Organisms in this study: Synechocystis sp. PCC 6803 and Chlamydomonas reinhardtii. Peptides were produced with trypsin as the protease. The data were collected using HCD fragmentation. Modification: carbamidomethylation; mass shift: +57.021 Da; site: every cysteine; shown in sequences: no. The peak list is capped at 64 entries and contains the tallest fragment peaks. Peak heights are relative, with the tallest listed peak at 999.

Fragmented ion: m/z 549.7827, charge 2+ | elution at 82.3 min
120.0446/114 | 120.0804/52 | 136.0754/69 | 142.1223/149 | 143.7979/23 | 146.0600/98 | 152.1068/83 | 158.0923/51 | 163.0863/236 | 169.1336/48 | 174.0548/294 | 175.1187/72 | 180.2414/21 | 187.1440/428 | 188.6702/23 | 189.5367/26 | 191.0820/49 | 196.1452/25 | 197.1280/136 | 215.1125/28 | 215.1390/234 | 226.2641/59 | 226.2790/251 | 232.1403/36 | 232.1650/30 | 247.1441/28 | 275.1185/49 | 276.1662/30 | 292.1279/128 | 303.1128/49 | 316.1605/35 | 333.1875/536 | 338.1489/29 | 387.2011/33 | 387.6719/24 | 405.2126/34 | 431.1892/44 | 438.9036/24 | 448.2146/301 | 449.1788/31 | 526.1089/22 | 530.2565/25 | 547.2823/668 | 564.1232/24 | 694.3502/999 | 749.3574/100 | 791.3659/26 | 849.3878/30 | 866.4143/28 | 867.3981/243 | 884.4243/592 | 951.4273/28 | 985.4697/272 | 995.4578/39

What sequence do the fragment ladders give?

The precursor is at m/z 549.7827, its charge is 2+, and its neutral mass is 1097.551 Da.

y series, C-terminal end first, starting from the mass of water plus a proton (19.018):
y1 175.1187: +156.1009 = R
y2 232.1403: +57.0216 = G
y3 333.1875: +101.0472 = T
y4 448.2146: +115.0271 = D
y5 547.2823: +99.0677 = V
y6 694.3502: +147.0679 = F
y7 884.4243: +190.0741 = W(+3.99)
y8 985.4697: +101.0454 = T
Difference between MH+ and the last y ion: 113.09 = L/I

b ions, from the N-terminus, starting at a proton (1.007):
b2 215.1390: +214.1317 = a gap that may be L/I + T (this step gives no order)
b3 405.2126: +190.0736 = W(+3.99)

Peptide: LTW(kyn)FVDTGR | calculated mass: 1097.551 Da. These steps cannot tell L from I.

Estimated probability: 90%
Annotated peaks: y1 (175.1187); y2 (232.1403); y3 (333.1875); y4 (448.2146); y5 (547.2823); y6 (694.3502); y7 (884.4243); y8 (985.4697); b2 (215.1390); b3 (405.2126); y1-NH3 (158.0923); y2-NH3 (215.1125); y3-NH3 (316.1605); y4-NH3 (431.1892); y5-NH3 (530.2565); y7-H2O (866.4143); y7-NH3 (867.3981); b2-H2O (197.1280); b3-H2O (387.2011); a2 (187.1440); int(FV) (247.1441); int(TW(kyn)) (292.1279); int(W(kyn)F) (338.1489); immonium F (120.0804)